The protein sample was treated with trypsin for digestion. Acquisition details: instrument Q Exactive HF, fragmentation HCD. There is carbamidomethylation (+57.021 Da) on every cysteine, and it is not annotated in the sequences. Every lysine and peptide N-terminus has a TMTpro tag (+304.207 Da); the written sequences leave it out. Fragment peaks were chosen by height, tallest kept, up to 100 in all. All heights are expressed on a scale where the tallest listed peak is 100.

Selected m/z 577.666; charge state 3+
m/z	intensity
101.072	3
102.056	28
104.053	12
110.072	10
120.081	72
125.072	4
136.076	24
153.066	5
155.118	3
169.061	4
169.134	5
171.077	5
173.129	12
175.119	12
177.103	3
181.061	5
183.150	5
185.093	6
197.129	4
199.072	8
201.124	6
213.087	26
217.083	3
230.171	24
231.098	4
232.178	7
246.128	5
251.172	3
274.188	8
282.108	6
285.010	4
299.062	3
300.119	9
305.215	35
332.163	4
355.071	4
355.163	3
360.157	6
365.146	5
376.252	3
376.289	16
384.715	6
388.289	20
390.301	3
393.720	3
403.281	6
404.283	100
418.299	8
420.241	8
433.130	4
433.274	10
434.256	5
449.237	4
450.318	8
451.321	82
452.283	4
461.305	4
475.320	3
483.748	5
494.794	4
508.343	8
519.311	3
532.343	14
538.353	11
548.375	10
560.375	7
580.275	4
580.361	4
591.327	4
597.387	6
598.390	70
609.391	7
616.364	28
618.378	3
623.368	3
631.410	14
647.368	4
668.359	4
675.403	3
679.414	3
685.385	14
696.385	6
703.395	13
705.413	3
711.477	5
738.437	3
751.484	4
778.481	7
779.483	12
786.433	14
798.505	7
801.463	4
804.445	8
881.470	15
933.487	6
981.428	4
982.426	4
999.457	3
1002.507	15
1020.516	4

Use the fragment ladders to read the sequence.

The precursor appears at m/z 577.666 with charge 3+; its neutral mass is 1729.976 Da.

y-ion ladder, read starting at the C-terminus, from H2O plus a proton (19.018):
y1 451.321: +432.303 = K(+304.21)
y2 598.390: +147.069 = F
y3 711.477: +113.087 = L/I
y4 798.505: +87.028 = S
Last y ion to MH+: 932.48 = residues not identified by this step

The b series is read from the N-terminus and starts from a proton (1.007):
b1 404.283: +403.276 = V with the terminal +304.21
b3 616.364: +212.081 = a gap, perhaps D + P
b4 703.395: +87.031 = S
b5 804.445: +101.050 = T
b6 933.487: +129.042 = E
b7 1020.516: +87.029 = S
Mass difference, last b ion to MH+ minus H2O: 692.46 = residues not identified by this step

Sequence with mass gaps: V<gap 212.081>STESLFK. Mass does not tell L from I, so L stands for either.

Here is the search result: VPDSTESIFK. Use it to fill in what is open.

212.081: PD, 212.080 by calculation
Total: 1729.975 Da calculated, 1729.976 Da from the precursor.

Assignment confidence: confident, 99%
Explained peaks: 404.283 b1; 451.321 y1; 120.081 imm F; 598.390 y2; 305.215 tag ion; 102.056 imm E; 616.364 b3; 213.087 int(PD); 376.289 a1; 1002.507 b7-H2O; 786.433 b5-H2O; 685.385 b4-H2O; 703.395 b4; 173.129 int(SI-CO); 300.119 int(PDS); 804.445 b5; 199.072 int(ES-H2O); 798.505 y4; 282.108 int(PDS-H2O); 933.487 b6; 201.124 int(SI); 185.093 int(PD-CO); 711.477 y3; 1020.516 b7; 231.098 int(TE); 217.083 int(ES); 675.403 a4
Further peaks fit a co-eluting peptide: QVFSDLEASK, 3+, precursor 578.00. Ions: 532.343 b2; 538.353 y2; 609.391 y3; 679.414 b3; 738.437 y4; 881.470 b5